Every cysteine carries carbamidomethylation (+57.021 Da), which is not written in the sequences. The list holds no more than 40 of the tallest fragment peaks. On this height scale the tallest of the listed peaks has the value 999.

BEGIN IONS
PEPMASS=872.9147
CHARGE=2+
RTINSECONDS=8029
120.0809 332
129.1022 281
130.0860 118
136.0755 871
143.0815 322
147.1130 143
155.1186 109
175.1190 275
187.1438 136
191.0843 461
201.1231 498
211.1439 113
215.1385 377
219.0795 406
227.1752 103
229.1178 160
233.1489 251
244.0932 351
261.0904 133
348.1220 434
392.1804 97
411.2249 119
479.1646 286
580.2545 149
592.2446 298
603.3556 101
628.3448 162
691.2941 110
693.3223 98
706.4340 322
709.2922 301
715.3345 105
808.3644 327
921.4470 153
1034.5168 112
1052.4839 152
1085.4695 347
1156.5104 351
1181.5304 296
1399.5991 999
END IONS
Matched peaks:
1399.60 b12
201.12 internal VE-CO
191.08 a2
348.12 b3
219.08 b2
215.14 y2-H2O
244.09 internal QD
1156.51 b10
1085.47 b9
592.24 b5
479.16 b4
233.15 y2
229.12 internal VE
261.09 internal ME
691.29 b12-H2O++
227.18 internal IL
Putative peptide: SMEMLVEHQAQDILT (0.99)
Formula: C73H121N19O26S2
Monoisotopic mass: 1743.8172 Da
Share of listed intensity explained: 52%
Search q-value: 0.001
Protein match: 26S proteasome non-ATPase regulatory subunit 13 (Psmd13, Q9WVJ2)
Residues: 362-376
Organism: Mus musculus
Order taken from the database: S1-M2, V6-Q9, Q11-D12, L14-T15

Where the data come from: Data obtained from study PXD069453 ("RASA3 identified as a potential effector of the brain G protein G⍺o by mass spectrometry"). Source organism: Mus musculus. Conditions of this sample: material: whole brain lysate immunoprecipitate; treatment: anti-Gαo IP, GDP; dose: 100 µM nucleotide; extract: gel plug in-gel tryptic digest. The protein sample was treated with trypsin for digestion. Measured on Q Exactive Plus.